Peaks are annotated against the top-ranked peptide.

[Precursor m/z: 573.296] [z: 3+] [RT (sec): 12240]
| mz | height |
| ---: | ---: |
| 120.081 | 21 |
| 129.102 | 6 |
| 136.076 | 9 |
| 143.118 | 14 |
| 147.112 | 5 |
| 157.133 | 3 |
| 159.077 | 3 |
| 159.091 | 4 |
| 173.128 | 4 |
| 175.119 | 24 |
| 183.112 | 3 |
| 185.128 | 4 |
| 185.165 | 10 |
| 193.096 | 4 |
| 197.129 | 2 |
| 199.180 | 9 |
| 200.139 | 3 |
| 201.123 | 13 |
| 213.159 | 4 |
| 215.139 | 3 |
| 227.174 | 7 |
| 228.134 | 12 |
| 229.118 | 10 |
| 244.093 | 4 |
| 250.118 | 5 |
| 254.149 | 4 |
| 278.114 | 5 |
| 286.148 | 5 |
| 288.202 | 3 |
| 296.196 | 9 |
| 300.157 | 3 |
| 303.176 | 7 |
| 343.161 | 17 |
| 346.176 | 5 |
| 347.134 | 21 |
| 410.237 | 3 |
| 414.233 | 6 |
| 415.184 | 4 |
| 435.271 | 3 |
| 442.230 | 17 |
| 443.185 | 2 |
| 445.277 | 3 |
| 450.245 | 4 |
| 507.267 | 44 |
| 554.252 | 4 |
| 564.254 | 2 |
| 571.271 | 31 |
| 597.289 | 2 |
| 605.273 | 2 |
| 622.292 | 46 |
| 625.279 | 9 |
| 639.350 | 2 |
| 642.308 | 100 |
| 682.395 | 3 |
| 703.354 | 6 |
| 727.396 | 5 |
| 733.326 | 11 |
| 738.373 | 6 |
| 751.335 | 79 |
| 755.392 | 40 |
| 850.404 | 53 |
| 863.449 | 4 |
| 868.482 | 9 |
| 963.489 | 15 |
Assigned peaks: F immonium 120.081, a1 143.118, int(AL-CO) 157.133, y1 175.119, int(AL) 185.128, int(LV-CO) 185.165, int(LL-CO) 199.180, a2 200.139, int(VE-CO) 201.123, int(LV) 213.159, int(LL) 227.174, b2 228.134, int(VE) 229.118, y2-NH3 286.148, int(VEA) 300.157, y2 303.176, b3 343.161, a4 414.233, int(DVEA) 415.184, b4 442.230, y3 450.245, y4 507.267, b5 571.271, y5 622.292, b6 642.308, a7 727.396, y6-H2O 733.326, y6 751.335, b7 755.392, y7 850.404, b8 868.482, y8 963.489
Interpretation: [Carbamidomethyl]-IGDVEALLVEDGFQR
Assignment confidence: 0.75
Alternatives: none
Precursor neutral mass: 1716.866 Da

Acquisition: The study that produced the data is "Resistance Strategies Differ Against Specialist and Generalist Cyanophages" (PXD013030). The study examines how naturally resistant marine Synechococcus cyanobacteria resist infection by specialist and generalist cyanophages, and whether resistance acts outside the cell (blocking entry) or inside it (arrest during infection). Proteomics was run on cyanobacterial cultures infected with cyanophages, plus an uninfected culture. Recorded for this sample: organism: Synechococcus; treatment: uninfected. Cleaved with trypsin. Acquisition details: instrument Q Exactive, fragmentation HCD.